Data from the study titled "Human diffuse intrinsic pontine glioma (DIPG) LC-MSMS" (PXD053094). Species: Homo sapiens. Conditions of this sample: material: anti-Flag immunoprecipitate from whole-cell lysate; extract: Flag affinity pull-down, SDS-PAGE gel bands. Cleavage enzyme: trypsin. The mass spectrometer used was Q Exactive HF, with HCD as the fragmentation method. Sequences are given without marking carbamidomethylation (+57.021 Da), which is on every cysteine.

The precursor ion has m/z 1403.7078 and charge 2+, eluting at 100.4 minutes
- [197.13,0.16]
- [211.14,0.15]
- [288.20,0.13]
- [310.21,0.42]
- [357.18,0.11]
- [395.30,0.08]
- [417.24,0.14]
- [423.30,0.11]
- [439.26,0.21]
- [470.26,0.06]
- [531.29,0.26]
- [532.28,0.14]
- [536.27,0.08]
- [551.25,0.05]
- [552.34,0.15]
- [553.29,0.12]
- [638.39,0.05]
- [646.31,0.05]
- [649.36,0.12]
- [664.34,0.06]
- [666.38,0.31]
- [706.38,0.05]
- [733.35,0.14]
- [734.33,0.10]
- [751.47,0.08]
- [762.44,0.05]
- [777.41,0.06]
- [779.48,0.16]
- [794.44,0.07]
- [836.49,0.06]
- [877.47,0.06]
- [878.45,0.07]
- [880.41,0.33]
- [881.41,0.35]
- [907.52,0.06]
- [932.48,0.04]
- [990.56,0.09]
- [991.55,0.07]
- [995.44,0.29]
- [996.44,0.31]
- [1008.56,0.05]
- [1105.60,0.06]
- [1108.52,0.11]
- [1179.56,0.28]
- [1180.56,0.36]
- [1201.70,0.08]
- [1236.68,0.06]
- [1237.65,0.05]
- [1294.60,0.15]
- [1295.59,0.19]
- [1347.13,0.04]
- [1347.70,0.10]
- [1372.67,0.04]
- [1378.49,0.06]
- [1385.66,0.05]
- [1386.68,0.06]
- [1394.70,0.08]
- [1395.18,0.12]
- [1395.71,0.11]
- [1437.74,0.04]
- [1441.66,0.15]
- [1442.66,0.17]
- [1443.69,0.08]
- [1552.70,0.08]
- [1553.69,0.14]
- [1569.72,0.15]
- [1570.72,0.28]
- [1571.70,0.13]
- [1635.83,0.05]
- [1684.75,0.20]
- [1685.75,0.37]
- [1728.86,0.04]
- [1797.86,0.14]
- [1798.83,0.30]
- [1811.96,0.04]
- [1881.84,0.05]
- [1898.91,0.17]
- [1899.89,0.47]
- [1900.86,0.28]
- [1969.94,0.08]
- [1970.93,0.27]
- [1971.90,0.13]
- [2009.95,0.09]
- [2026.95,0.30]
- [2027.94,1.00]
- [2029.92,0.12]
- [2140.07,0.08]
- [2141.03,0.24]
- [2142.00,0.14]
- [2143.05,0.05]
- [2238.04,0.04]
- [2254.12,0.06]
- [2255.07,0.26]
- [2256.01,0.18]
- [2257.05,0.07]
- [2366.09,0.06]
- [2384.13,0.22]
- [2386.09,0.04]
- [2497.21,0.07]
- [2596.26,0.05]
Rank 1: IPVIENLGATLDQ[Deamidated]FDAIDFSDNEIR
Est. probability: 75%
Lower-ranked matches: IPVIENLGATLDQFDAIDFSDNEIR with an M+1 precursor (15%)
Source protein: U2 small nuclear ribonucleoprotein A' (SNRPA1, P09661); Location: 31-55; Taxon: Homo sapiens
Labelled peaks, taking the likeliest candidate: 197.13 internal-PV, 211.14 b2, 288.20 y2, 310.21 b3, 357.18 internal-IEN, 395.30 a4, 417.24 y3, 423.30 b4, 439.26 internal-PVIE, 470.26 internal-IENL, 531.29 y4, 552.34 b5, 638.39 a6, 646.31 y5, 649.36 b6-NH3, 666.38 b6, 733.35 y6, 762.44 b7-NH3, 779.48 b7, 836.49 b8, 880.41 y7, 881.41 y7 M+1, 907.52 b9, 990.56 b10-H2O, 991.55 b10-NH3, 995.44 y8, 996.44 y8 M+1, 1008.56 b10, 1108.52 y9, 1179.56 y10, 1180.56 y10 M+1, 1236.68 b12, 1294.60 y11, 1347.13 y24²⁺, 1347.70 b13-H2O, 1394.70 prec-H2O²⁺, 1395.18 prec-NH3²⁺, 1441.66 y12, 1442.66 y12 M+1, 1552.70 y13-H2O, 1553.69 y13-NH3, 1570.72 y13, 1685.75 y14, 1798.83 y15, 1811.96 b17, 1881.84 y16-H2O, 1899.89 y16, 1970.93 y17, 2009.95 y18-H2O, 2027.94 y18, 2141.03 y19, 2143.05 b20-H2O, 2238.04 y20-NH3, 2255.07 y20, 2366.09 y21-H2O, 2384.13 y21, 2497.21 y22, 2596.26 y23